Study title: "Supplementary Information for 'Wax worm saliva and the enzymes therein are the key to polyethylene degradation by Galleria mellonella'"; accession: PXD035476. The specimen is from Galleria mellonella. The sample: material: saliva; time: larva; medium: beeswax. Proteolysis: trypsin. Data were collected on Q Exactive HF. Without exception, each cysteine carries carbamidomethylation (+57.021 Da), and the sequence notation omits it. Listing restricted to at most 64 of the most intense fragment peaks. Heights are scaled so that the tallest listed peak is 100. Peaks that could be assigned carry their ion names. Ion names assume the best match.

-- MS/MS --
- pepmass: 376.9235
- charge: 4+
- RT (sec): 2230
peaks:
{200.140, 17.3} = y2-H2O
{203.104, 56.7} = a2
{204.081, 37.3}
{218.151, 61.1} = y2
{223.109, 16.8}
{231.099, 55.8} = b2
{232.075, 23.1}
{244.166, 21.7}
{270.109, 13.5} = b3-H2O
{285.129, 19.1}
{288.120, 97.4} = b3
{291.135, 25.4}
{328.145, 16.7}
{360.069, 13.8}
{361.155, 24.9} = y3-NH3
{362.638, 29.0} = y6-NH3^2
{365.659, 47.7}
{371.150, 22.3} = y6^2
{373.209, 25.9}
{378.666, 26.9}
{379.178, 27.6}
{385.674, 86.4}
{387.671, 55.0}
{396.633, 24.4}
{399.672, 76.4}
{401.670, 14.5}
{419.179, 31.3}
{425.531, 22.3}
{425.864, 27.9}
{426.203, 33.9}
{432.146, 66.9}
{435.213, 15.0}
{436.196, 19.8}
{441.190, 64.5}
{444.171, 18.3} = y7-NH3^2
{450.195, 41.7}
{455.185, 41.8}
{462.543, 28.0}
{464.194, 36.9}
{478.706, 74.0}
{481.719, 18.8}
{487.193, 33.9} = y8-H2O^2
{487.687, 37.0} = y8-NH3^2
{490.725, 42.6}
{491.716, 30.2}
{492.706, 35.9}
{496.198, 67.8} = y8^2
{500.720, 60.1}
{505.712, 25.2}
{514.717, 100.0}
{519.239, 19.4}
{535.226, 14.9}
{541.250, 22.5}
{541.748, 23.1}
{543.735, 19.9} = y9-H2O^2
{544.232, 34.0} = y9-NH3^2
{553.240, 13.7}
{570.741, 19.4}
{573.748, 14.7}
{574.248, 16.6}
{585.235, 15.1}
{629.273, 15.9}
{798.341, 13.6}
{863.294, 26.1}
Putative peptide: TEGLLSYPEVCAK and a calcium ion in place of two protons (+37.947 Da), position not fixed by the fragments (40%)
Precursor neutral mass: 1503.665 Da